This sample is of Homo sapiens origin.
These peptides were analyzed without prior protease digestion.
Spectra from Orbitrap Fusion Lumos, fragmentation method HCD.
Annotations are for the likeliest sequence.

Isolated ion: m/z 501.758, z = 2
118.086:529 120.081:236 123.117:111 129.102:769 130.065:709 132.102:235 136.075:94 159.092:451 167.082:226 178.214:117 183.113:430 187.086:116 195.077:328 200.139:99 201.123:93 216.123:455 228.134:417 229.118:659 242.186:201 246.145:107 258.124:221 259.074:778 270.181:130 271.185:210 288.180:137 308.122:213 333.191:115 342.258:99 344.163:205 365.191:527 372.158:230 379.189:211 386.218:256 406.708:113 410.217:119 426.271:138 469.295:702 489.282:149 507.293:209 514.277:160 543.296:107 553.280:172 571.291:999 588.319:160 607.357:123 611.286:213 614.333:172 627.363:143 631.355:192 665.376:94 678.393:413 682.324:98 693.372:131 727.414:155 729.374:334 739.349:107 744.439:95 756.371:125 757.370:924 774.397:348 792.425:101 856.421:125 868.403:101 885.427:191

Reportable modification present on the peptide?
Yes. Mods: cyclisation to pyroglutamate on the N-terminus and oxidation on M2.

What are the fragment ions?
118.086 y1
246.145 y2
631.355 y5
744.439 y6
259.074 b2
372.158 b3
571.291 b5
757.370 b6
379.189 b6^2+
885.427 b7
228.134 y2-H2O
229.118 y2-NH3
614.333 y5-NH3
727.414 y6-NH3
195.077 b2-CH4SO
507.293 b5-CH4SO
553.280 b5-H2O
693.372 b6-CH4SO
868.403 b7-NH3
344.163 a3
543.296 a5
729.374 a6
386.218 int(KAW)
514.277 int(KAWQ)
159.092 W immonium

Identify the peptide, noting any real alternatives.
(-17.03)-QM(+15.99)IKAWQV
Confidence: confident, 99%

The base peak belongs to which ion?
You are looking at b5 at m/z 571.291, which corresponds to the first 5 residues (QMIKA), charge 1+.

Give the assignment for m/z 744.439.
The annotation at m/z 744.439 is y6, which stands for the last 6 residues (IKAWQV), charge 1+.

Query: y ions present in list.
y1, y2, y5 and y6.